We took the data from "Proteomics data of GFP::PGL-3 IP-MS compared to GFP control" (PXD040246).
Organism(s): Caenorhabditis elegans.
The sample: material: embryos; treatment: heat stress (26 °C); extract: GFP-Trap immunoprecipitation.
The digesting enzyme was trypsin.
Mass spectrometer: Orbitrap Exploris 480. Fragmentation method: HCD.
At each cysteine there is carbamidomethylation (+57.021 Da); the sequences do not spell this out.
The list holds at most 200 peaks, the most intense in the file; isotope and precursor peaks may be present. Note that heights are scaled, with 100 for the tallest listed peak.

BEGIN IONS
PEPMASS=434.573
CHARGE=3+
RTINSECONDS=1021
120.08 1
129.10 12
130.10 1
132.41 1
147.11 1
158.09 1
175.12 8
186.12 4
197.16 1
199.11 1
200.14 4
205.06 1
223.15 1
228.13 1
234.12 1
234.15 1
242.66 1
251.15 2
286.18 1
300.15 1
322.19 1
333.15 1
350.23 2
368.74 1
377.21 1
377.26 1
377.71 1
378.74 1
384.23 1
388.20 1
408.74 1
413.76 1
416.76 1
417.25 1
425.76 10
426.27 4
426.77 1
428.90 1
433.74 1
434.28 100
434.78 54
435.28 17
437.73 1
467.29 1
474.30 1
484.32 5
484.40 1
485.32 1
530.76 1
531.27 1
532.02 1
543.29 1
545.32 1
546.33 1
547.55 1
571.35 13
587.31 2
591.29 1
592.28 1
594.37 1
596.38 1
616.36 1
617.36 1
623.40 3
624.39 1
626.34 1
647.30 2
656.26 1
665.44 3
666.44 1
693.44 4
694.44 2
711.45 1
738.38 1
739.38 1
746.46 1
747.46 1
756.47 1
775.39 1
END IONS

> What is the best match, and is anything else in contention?
KLGEVKDDLER (confidence 99%)

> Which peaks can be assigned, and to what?
y1 175.12, y3 417.25, y5 647.30, y6 775.39, y6(2+) 388.20, y7(2+) 437.73, y9(2+) 530.76, y10(2+) 587.31, y1-NH3 158.09, b7-NH3(2+) 377.21, parent-NH3(3+) 428.90, b7-NH3(2+) M+1 377.71, y9(2+) M+1 531.27

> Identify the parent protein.
THO complex subunit 7 homolog (thoc-7, Q9U3S3), residues 133 to 143.